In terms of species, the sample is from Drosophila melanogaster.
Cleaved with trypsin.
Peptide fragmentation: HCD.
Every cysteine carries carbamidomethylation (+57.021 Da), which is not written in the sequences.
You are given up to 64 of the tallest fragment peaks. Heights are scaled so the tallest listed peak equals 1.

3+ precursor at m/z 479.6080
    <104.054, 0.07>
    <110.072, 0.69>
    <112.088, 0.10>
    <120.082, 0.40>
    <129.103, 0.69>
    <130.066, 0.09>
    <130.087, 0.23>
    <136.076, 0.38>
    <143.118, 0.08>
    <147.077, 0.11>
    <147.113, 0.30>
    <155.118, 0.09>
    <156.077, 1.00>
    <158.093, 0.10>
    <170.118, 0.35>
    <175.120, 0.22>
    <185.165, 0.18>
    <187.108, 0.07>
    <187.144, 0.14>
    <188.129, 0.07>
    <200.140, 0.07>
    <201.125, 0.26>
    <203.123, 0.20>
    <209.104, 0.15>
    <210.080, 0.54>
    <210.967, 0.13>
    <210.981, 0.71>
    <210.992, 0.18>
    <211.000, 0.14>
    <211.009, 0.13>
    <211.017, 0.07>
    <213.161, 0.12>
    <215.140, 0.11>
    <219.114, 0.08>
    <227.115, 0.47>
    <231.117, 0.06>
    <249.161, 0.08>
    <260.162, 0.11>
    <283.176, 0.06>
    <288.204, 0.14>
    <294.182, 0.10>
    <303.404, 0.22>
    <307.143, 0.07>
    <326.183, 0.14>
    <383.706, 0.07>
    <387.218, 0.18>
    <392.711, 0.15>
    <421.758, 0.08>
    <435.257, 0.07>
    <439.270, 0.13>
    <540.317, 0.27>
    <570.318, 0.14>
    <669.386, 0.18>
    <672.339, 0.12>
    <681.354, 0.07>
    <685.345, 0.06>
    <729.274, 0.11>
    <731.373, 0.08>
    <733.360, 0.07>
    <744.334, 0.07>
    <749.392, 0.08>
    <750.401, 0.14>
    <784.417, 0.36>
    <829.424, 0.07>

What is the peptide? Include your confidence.
VMRPGKDITLVAH
Assignment confidence: 99%

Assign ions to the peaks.
| m/z | ion |
|---|---|
| 156.077 | y1 +H |
| 227.115 | y2 +A |
| 326.183 | y3 +V |
| 439.270 | y4 +L |
| 540.317 | y5 +T |
| 231.117 | b2 +VM |
| 387.218 | b3 +R |
| 669.386 | b6 +PGK |
| 784.417 | b7 +D |
| 392.711 | b7²⁺ |
| 209.104 | y2-H2O |
| 383.706 | b7-H2O²⁺ |
| 203.123 | a2 |
| 283.176 | internal PGK |
| 104.054 | Imm-M |
| 110.072 | Imm-H |
| 112.088 | Imm-R-NH3 |

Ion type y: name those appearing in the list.
y1, y2, y3, y4 and y5.

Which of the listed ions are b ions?
b2, b3, b6 and b7.